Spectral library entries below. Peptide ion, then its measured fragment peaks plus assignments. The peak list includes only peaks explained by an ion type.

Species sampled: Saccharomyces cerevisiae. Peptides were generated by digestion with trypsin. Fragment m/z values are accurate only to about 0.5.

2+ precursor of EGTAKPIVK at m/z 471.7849
228.21 [7] y_2-H2O; 246.22 [33] y_2; 270.14 [5] b_3-H2O; 288.15 [10] b_3; 378.80 [17] y_7²⁺
407.30 [27] y_8²⁺; 456.36 [78] y_4; 457.36 [26] y_4 13C; 462.82 [100] parent-H2O²⁺; 469.28 [20] b_5-H2O
487.29 [9] b_5; 566.33 [24] b_6-H2O; 584.34 [11] b_6; 584.45 [30] y_5; 655.49 [43] y_6
656.49 [17] y_6 13C; 679.42 [35] b_7-H2O; 697.43 [17] b_7; 756.54 [21] y_7; 757.54 [5] y_7 13C
778.49 [14] b_8-H2O; 796.50 [21] b_8; 813.56 [31] y_8
P(correct): 0.99